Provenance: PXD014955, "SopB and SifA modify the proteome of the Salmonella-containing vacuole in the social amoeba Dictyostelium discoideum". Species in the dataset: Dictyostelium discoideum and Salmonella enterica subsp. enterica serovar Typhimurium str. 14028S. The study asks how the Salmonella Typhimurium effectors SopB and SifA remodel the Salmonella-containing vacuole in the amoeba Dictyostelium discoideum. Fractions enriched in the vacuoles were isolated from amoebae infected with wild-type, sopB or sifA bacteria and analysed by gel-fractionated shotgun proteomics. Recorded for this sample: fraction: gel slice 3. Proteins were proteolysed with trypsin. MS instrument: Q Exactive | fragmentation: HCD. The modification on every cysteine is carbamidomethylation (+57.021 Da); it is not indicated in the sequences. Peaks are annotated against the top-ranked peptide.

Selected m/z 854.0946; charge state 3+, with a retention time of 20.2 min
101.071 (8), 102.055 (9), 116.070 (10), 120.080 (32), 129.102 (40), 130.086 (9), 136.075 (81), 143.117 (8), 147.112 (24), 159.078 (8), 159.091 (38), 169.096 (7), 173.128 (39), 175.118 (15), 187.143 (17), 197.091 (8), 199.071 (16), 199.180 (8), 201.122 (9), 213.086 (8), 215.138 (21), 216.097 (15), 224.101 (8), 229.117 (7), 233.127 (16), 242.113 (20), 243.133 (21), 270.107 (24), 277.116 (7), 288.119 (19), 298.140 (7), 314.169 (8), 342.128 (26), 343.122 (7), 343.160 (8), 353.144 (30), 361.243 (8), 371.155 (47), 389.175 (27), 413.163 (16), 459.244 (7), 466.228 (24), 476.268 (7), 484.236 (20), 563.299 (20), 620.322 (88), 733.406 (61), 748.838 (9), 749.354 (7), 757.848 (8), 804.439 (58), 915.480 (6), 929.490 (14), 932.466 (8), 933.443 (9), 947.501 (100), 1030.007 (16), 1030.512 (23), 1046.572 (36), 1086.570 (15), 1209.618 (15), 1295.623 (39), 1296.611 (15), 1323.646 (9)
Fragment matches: 147.112 = y1 +K | 361.243 = y3 +TI | 476.268 = y4 +D | 563.299 = y5 +S | 620.322 = y6 +G | 733.406 = y7 +L | 804.439 = y8 +A | 947.501 = y9 +E[Methyl] | 1046.572 = y10 +V | 1209.618 = y11 +Y | 1030.007 = y18^2 | 1086.570 = y19^2 +I | 288.119 = b3 +ESA | 757.848 = b13^2 | 129.102 = y1-H2O | 130.086 = y1-NH3 | 459.244 = y4-NH3 | 929.490 = y9-H2O | 199.071 = b2-H2O | 270.107 = b3-H2O | 371.155 = b4-H2O | 484.236 = b5-H2O | 748.838 = b13-H2O^2 | 102.055 = a1 | 187.143 = int. TI-CO | 215.138 = int. TI | 243.133 = int. IE | 277.116 = int. FE | 314.169 = int. VE[Methyl]A | 120.080 = immonium F | 136.075 = immonium Y | 1030.512 = y18^2 iso1
Plausible peptides:
1) ESATIETTKFENYVE[Methyl]ALGSDTIK [strong]
Formula: C112H178N26O42
Error: +1.1 ppm
Explained intensity: 65%
Cleavages seen: 13 of 22
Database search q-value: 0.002
Organism: Dictyostelium discoideum
Order taken from the database: E1-A3, E6-N12, T21-I22